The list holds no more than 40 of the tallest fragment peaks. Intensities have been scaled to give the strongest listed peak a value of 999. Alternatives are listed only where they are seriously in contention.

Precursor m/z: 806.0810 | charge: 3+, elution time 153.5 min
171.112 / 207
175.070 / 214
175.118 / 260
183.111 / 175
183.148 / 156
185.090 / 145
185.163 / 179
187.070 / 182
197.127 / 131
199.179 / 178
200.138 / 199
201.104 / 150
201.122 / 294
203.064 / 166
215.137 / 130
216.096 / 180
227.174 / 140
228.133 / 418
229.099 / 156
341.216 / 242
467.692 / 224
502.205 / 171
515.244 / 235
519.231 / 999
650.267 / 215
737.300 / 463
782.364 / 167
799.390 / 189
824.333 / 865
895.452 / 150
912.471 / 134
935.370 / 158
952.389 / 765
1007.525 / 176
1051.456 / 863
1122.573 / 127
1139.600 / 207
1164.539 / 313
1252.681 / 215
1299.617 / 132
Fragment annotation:
- y1, 175.118
- y4, 519.231
- y5, 650.267
- y6, 737.300
- y7, 824.333
- y8, 952.389
- y9, 1051.456
- y10, 1164.539
- b2, 187.070
- b5, 515.244
- b8, 799.390
- b9, 912.471
- b11, 1139.600
- b12, 1252.681
- y4-NH3, 502.205
- y8-NH3, 935.370
- y8-H2O++, 467.692
- b8-NH3, 782.364
- b9-NH3, 895.452
- b11-NH3, 1122.573
- internal LG, 171.112
- internal SS, 175.070
- internal IL-CO, 199.179
- internal NL-CO, 200.138
- internal MP-CO, 201.104
- internal TN, 216.096
- internal IL, 227.174
- internal NL, 228.133
- internal MP, 229.099
- internal NIL, 341.216
Candidate: ADTNLGNILLNIIVQSSMPC(+57.02)SR (0.99)
Mods: carbamidomethylation on C20
Chemical formula: C101H174N30O34S2
Theoretical neutral mass: 2415.2250 Da
Precursor error: -1.6 ppm
Share of listed intensity explained: 84%
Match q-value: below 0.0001
Source protein: Nuclear pore complex protein Nup50 (NUP50, A0A671WIP0)
Protein's organism: Sparus aurata
Order not fixed by the main ion series: A1-D2, T3-L5, G6-I8, L10-N11, P19-S21

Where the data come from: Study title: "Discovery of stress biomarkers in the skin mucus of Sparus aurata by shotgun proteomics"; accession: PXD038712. The analysed material came from Sparus aurata. The protein sample was treated with trypsin for digestion. MS instrument: Q Exactive.